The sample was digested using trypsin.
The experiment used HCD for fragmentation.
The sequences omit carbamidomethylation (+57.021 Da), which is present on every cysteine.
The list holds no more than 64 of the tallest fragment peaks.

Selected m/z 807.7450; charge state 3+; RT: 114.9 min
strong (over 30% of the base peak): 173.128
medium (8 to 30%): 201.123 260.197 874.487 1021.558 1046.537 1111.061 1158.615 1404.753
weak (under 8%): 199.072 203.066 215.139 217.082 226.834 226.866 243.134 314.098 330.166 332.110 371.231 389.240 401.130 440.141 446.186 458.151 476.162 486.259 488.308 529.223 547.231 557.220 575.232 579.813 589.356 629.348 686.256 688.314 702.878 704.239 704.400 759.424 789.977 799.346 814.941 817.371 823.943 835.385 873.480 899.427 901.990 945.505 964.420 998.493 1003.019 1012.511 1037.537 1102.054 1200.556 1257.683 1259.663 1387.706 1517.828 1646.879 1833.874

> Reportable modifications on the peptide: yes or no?
No, none to report.

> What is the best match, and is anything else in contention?
SIESDSGVELFVHFGIDTVELK [99%]

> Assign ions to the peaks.
a2 173.13, internal ES-18 199.07, b2 201.12, internal SD 203.07, internal IE-28 215.14, internal ES 217.08, internal IE 243.13, y2 260.20, internal ESD-18 314.10, b3 330.17, internal ESD 332.11, y3-18 371.23, y3 389.24, y4 488.31, y10^2+ 579.81, y5 589.36, y11^2+ 629.35, y12^2+ 702.88, y13^2+ 759.42, y14-18^2+ 814.94, y14^2+ 823.94, y15^2+ 873.48, y8 874.49, y16^2+ 901.99, y17^2+ 945.51, y18^2+ 1003.02, y9 1021.56, y19-18^2+ 1037.54, y19^2+ 1046.54, y20-18^2+ 1102.05, y20^2+ 1111.06, y10 1158.62, y11 1257.68, y12 1404.75, y13 1517.83, y14 1646.88